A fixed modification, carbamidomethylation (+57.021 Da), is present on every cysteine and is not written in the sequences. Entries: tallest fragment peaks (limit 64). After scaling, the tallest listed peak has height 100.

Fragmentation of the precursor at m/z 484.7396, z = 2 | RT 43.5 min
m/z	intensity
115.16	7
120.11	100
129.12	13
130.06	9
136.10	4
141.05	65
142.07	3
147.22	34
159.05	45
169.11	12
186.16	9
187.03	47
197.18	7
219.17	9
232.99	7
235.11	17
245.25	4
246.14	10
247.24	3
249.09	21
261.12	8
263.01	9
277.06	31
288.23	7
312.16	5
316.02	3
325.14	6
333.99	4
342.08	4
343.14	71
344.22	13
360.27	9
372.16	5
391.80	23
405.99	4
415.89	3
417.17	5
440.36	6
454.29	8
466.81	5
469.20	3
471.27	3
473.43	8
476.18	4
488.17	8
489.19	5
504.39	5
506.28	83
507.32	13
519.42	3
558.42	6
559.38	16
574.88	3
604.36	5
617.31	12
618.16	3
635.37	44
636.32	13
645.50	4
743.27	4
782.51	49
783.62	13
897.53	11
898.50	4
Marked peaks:
imm. F: 120.11
y4: 506.28
y3: 343.14
y6: 782.51
b2: 187.03
a2: 159.05
y5: 635.37
y1: 147.22
y6++: 391.80
y4 isotope: 507.32
y1-H2O: 129.12
y5 isotope: 636.32
y6 isotope: 783.62
b2-H2O: 169.11
y5-H2O: 617.31
y7: 897.53
y2: 246.14
y3-H2O: 325.14
b3: 333.99
y7 isotope: 898.50
imm. Y: 136.10
y5-H2O isotope: 618.16
b3-H2O: 316.02
Best match: ADFEYPVK - very strong, 99%
Formula: C46H65N9O14 | Calculated mass: 967.4651 Da | Error: -0.5 ppm | Neutral mass: 967.465 Da | Stretches of unproven order: none

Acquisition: The specimen is from Methylorubrum extorquens PA1. Sample details: strain: PA1; material: bacterial cells; setting: in planta (Arabidopsis thaliana phyllosphere). Proteolysis: trypsin. Instrument: Orbitrap Fusion (fragmentation by HCD). Fragments were measured at unit resolution, so match them within 0.5 m/z.